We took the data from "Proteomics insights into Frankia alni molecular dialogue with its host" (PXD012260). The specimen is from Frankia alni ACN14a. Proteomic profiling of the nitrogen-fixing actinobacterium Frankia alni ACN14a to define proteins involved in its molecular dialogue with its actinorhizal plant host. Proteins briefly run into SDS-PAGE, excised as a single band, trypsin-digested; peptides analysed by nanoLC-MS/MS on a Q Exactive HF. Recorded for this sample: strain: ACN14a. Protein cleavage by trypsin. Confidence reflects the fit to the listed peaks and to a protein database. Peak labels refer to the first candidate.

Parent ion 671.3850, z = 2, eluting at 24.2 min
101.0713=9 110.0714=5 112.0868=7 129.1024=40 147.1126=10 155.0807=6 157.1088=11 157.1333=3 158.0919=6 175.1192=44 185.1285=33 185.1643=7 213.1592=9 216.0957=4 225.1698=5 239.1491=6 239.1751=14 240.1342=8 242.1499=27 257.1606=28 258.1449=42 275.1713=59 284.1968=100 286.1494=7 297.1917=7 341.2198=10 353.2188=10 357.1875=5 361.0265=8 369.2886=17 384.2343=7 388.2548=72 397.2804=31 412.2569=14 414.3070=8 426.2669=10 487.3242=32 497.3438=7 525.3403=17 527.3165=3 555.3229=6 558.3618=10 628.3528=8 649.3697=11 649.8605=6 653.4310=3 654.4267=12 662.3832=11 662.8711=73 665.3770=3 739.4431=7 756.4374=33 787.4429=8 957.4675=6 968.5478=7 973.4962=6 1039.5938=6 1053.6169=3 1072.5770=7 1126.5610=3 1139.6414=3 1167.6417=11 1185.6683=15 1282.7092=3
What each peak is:
* 175.1192 = y1 +R
* 787.4429 = y7
* 973.4962 = y9 +GE
* 1072.5770 = y10 +V
* 1185.6683 = y11 +L
* 555.3229 = b5
* 739.4431 = b7 +AL
* 968.5478 = b9 +TQ
* 1039.5938 = b10 +A
* 1167.6417 = b11 +Q
* 157.1088 = y1-H2O
* 158.0919 = y1-NH3
* 286.1494 = y2-NH3
* 357.1875 = y3-NH3
* 662.3832 = precursor-H2O²⁺
* 662.8711 = precursor-NH3²⁺
* 101.0713 = Q immonium
* 112.0868 = R-NH3 immonium
Candidates, best first:
1. RLVGEALTQAQR (secure, 99%)
Modifications: none | Formula: C56H100N20O18 | Theoretical neutral mass: 1340.7524 Da | Precursor mass error: +2.2 ppm | Share of listed intensity explained: 24% | Cleavages seen: 8 of 11 | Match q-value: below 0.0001 | From protein: Ferritin-like domain-containing protein (FRAAL6057, Q0RCZ3) | Protein positions: 176-187 | Species: Frankia alni | Observed mass: 1340.755 Da | Residues whose order the peaks leave open: G4-E5, A6-L7, T8-Q9